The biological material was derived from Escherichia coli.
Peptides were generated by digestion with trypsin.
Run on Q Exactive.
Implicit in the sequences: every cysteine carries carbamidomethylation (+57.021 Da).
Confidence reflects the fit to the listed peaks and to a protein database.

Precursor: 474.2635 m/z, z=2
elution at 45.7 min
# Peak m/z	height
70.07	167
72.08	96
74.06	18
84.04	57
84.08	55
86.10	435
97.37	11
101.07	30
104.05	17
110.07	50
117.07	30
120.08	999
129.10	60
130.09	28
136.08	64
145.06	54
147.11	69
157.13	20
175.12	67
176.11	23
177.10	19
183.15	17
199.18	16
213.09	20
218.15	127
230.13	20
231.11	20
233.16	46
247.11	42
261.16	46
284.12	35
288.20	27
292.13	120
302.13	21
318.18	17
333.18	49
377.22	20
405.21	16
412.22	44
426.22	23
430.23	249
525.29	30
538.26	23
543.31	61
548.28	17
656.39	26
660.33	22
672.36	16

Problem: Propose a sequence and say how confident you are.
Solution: SGFLIPN(deam)AK [confident]

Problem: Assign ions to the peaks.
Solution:
* 120.08 = immonium F
* 86.10 = immonium L/I
* 430.23 = y4
* 70.07 = immonium P
* 218.15 = y2
* 292.13 = b3
* 147.11 = y1
* 543.31 = y5
* 129.10 = y1-H2O
* 84.08 = immonium K-NH3
* 145.06 = b2
* 333.18 = y3
* 261.16 = FL internal
* 233.16 = FL-CO internal
* 412.22 = y4-H2O
* 284.12 = PN(deam)A internal
* 117.07 = a2
* 130.09 = y1-NH3
* 656.39 = y6
* 213.09 = PN(deam) internal
* 377.22 = a4
* 318.18 = GFL internal
* 405.21 = b4

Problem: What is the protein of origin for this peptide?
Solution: LPS-assembly protein LptD (lptD, Q8XA13), residues 226 to 234.

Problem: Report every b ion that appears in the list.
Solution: b2, b3 and b4.

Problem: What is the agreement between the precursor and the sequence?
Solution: By calculation the m/z is 474.2635, which means an error of +0.1 ppm.

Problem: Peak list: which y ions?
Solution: y1, y2, y3, y4, y5 and y6.